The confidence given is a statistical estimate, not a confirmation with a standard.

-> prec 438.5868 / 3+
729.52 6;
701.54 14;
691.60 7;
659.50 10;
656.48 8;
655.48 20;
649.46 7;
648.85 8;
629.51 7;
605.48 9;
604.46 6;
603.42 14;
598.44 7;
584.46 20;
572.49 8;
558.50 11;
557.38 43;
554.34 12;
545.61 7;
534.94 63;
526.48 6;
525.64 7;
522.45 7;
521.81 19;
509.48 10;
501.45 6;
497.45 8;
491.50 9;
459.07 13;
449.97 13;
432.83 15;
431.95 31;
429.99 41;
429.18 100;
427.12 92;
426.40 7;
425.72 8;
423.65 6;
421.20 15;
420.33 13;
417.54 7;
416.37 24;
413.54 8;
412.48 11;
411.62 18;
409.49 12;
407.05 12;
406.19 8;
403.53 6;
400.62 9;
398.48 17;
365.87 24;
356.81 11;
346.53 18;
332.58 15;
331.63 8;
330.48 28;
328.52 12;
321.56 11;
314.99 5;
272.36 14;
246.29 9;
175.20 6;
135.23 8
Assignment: QK[Label:13C(6)]LDPAASVTGSK[Label:13C(6)]
Probability: 0.95
Molecular formula: C43[13C]12H96N16O20 | Calculated monoisotopic mass: 1312.7389 Da | Mass error: -0.3 ppm | Matched intensity: 22% | Backbone bonds with an ion: 6 of 12 | Neutral mass: 1312.739 Da
Peak labels: 398.48: y4, 497.45: y5, 584.46: y6, 655.48: y7, 328.52: y7(2+), 491.50: b4, 659.50: b6, 330.48: b6(2+), 365.87: b7(2+), 409.49: b8(2+), 459.07: b9(2+), 509.48: b10(2+), 135.23: y1-H2O, 449.97: b9-H2O(2+), 246.29: b2-NH3 or b4(2+), 656.48: y7 13C

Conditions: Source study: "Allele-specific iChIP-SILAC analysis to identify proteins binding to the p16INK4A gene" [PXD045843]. The sample is from Homo sapiens. Conditions of this sample: strain: HCT116; material: cells; treatment: anti-FLAG immunoprecipitation (iChIP of p16INK4A locus). Enzyme used for proteolysis: trypsin. The fragmentation method was CID, and the measurements were made on LTQ Orbitrap Velos. Fragment m/z values are accurate only to about 0.5.